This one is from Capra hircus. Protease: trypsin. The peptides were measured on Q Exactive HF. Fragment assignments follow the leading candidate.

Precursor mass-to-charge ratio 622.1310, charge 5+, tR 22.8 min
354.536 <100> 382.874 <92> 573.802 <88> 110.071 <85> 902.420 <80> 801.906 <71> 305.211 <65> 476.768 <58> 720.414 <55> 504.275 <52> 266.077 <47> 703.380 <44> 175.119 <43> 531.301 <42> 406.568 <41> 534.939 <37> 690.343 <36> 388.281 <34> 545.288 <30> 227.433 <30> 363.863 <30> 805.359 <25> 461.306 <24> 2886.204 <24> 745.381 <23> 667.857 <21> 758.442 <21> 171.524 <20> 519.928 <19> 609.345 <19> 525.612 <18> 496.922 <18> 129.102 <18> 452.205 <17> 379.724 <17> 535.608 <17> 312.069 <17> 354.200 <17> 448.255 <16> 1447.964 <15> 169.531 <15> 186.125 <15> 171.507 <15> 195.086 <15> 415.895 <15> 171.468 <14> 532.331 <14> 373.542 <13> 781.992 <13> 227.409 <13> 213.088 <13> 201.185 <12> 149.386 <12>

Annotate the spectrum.
| m/z | ion |
|---|---|
| 175.12 | y1+ +R |
| 504.28 | y4+ +VTE |
| 690.34 | y6+ +AD |
| 805.36 | y7+ +D |
| 902.42 | y8+ +P |
| 667.86 | y9++ +K(itraq8) |
| 703.38 | y10++ +A |
| 461.31 | b1+ +(itraq8)-R |
| 758.44 | b4+ +APE |
| 379.72 | b4++ |
| 448.26 | b5++ +H |
| 476.77 | b6++ +G |
| 545.29 | b7++ +H |
| 363.86 | b7+++ |
| 573.80 | b8++ +G |
| 382.87 | b8+++ |
| 415.90 | b9+++ +V |
| 496.92 | b12+++ +EGG |
| 801.91 | b13++ +N |
| 534.94 | b13+++ |
| 195.09 | HG internal |
| 213.09 | PD internal |
| 110.07 | immonium H |
| 305.21 | cleaved tag |

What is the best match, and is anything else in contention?
(itraq8)-RAPEHGHGVEGGNVAK(itraq8)PDADVTER
Probability: 99%
Other possibilities: nothing close